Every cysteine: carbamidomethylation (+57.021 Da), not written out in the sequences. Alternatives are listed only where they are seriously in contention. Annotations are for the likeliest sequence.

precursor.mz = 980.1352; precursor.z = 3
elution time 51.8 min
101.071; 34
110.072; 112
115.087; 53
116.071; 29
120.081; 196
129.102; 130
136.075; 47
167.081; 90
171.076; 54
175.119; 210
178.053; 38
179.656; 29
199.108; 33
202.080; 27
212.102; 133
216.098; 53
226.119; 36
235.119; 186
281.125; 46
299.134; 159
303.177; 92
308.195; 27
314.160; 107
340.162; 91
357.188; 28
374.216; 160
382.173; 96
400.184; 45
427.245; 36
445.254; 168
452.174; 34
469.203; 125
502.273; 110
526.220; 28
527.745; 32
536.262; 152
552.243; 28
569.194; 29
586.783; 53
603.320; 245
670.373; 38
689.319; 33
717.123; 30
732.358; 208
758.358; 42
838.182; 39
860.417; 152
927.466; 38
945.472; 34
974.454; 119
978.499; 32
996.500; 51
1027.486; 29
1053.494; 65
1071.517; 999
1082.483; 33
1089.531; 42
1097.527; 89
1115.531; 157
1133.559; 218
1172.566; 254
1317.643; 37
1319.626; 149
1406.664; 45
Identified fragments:
175.119: y1+
303.177: y2+
374.216: y3+
502.273: y4+
603.320: y5+
732.358: y6+
860.417: y7+
974.454: y8+
1071.517: y9+
536.262: y9++
1172.566: y10+
586.783: y10++
1319.626: y11+
1406.664: y12+
235.119: b2+
445.254: b4+
670.373: b6+
945.472: b9+
1133.559: b11+
1317.643: b13+
357.188: y3-NH3+
1053.494: y9-H2O+
527.745: y9-NH3++
314.160: b3-H2O+
427.245: b4-H2O+
927.466: b9-H2O+
758.358: b15-NH3++
199.108: TP internal
202.080: SN internal
212.102: PN internal
216.098: NT internal
226.119: PQ internal
281.125: PSN-H2O internal
299.134: PSN internal
308.195: PPL internal
340.162: PNQ internal
400.184: TPSN internal
469.203: PNQE internal
101.071: Q immonium
110.072: H immonium
120.081: F immonium
Best match: HPPLPQTSSSTPSNTSFTPNQETQAQR (prob. 0.99)
PTMs: none; Precursor error: -0.5 ppm; Bonds covered: 18 of 26; Measured neutral mass: 2937.384 Da; Order not shown by the fragments: H1-P2, P3-L4, P5-Q6, T7-S9, S10-T11, P12-S13, N14-T15

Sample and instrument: The sample derives from Homo sapiens. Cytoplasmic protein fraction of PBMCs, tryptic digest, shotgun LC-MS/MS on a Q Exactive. Conditions of this sample: material: peripheral blood mononuclear cells; treatment: inflammatory stimulation plus dexamethasone; extract: cytoplasmic proteins. Peptides were fragmented with HCD.